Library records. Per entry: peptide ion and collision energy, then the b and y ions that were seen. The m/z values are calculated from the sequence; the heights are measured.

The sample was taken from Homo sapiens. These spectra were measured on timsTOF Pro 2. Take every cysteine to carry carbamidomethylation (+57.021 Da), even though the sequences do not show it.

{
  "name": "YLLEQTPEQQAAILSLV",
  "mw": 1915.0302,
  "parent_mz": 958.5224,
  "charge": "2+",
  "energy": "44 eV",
  "ions": [[277.155, 999, "b2"], [748.388, 867, "b6"], [431.286, 710, "y4"], [318.202, 664, "y3"], [519.281, 573, "b4"], [647.340, 512, "b5"], [1301.637, 421, "b11"], [686.445, 380, "y7"], [390.239, 355, "b3"], [974.483, 335, "b8"], [1485.758, 335, "b13"], [544.370, 279, "y5"], [1102.542, 223, "b9"], [845.440, 208, "b7"], [1372.674, 193, "b12"], [1168.657, 183, "y11"]]
}

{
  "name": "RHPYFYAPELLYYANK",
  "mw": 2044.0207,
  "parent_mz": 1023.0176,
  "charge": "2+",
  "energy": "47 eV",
  "ions": [[294.167, 999, "b2"], [935.452, 891, "b7"], [332.193, 604, "y3"], [658.320, 584, "y5"], [261.156, 492, "y2"], [495.256, 487, "y4"], [864.415, 435, "b6"], [1274.632, 425, "b10"], [1161.548, 420, "b9"], [1032.505, 364, "b8"], [391.220, 348, "b3"], [554.283, 343, "b4"], [884.488, 318, "y7"], [701.352, 312, "b5"], [1550.779, 287, "b12"], [771.404, 282, "y6"], [1387.716, 241, "b11"], [1013.530, 220, "y8"], [1181.620, 215, "y10"], [1344.683, 143, "y11"], [1110.583, 46, "y9"]]
}

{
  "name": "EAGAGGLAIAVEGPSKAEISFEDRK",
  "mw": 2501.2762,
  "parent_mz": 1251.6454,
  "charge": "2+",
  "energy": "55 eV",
  "ions": [[418.241, 999, "y3"], [781.384, 923, "y6"], [740.394, 901, "b9"], [1222.643, 793, "y10"], [1096.563, 782, "b13"], [1309.675, 662, "y11"], [443.188, 586, "b6"], [1039.542, 521, "b12"], [894.468, 445, "y7"], [1691.860, 304, "y15"], [1094.548, 293, "y9"]]
}